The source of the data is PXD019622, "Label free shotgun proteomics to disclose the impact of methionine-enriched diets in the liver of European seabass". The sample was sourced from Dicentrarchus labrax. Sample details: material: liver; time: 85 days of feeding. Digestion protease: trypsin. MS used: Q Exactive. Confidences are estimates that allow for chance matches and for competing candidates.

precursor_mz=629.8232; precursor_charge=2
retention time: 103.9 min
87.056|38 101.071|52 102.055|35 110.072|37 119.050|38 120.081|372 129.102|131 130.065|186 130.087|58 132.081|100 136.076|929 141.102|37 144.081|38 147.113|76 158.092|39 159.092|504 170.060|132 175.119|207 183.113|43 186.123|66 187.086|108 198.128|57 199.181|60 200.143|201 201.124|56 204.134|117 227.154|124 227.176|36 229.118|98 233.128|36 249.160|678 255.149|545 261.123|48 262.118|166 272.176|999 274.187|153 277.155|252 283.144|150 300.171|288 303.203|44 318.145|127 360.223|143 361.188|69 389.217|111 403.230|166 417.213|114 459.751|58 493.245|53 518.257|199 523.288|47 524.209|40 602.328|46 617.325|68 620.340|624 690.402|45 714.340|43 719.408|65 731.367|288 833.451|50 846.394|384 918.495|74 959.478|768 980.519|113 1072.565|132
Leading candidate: WLLDNVDEVR (confident)
Modified residues: none
Monoisotopic mass: 1257.6354 Da
Error: -2.8 ppm
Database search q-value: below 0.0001
Observed mass: 1257.632 Da
Order not shown by the fragments: none
Assignments: {"87.056": "immonium N", "102.055": "immonium E", "158.092": "y1-NH3", "159.092": "immonium W", "175.119": "y1", "272.176": "a2", "274.187": "y2", "300.171": "b2", "403.230": "y3", "518.257": "y4", "617.325": "y5", "714.340": "y6-NH3", "731.367": "y6", "846.394": "y7", "959.478": "y8", "1072.565": "y9"}